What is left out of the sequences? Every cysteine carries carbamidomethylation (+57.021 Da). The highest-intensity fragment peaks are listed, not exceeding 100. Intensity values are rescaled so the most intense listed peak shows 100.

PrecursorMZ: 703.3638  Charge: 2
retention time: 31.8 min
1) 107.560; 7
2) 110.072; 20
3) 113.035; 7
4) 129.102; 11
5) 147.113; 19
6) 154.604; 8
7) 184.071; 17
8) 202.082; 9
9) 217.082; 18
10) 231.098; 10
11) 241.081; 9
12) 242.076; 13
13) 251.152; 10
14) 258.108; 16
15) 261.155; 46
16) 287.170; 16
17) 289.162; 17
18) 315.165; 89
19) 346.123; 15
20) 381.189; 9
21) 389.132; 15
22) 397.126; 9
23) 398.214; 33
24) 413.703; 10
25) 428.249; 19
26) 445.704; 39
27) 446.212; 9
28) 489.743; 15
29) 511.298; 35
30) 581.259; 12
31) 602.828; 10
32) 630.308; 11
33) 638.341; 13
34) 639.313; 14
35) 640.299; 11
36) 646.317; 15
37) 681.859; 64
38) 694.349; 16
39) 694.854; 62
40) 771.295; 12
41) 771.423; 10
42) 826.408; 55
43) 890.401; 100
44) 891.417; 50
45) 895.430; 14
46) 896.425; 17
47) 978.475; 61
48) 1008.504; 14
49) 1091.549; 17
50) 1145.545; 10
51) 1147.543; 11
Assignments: 147.113 = y1 | 261.155 = y2 | 398.214 = y3 | 511.298 = y4 | 978.475 = y8 | 489.743 = y8 2+ | 1091.549 = y9 | 602.828 = y10 2+ | 638.341 = y11 2+ | 202.082 = b2 | 315.165 = b3 | 428.249 = b4 | 895.430 = b8 | 1008.504 = b9 | 630.308 = b11 2+ | 129.102 = y1-H2O | 381.189 = y3-NH3 | 184.071 = b2-H2O | 287.170 = a3 | 694.349 = precursor-H2O 2+ | 694.854 = precursor-NH3 2+ | 251.152 = int(IH) | 110.072 = immonium H
First choice: [+43.0058]-SALLSHQDIHNK, probability 0.99
Modifications: carbamylation on the N-terminus
Elemental formula: C59H96N20O20
Calculated mass: 1404.7110 Da
Share of listed intensity explained: 49%
From protein: Zinc finger protein with KRAB and SCAN domains 8 (ZKSCAN8, Q15776)
Protein's organism: Homo sapiens
Measured neutral mass: 1404.713 Da
Order not fixed by the main ion series: S5-D8

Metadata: Organism: Homo sapiens. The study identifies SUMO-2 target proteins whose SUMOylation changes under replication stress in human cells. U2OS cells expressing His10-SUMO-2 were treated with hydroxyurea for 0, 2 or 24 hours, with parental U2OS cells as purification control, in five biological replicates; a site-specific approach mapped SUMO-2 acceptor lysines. Sample conditions: strain: U2OS; treatment: untreated; time: 0 h; extract: His10-SUMO-2 conjugate purification (denaturing). Proteins were proteolysed with trypsin. Dissociation method: HCD.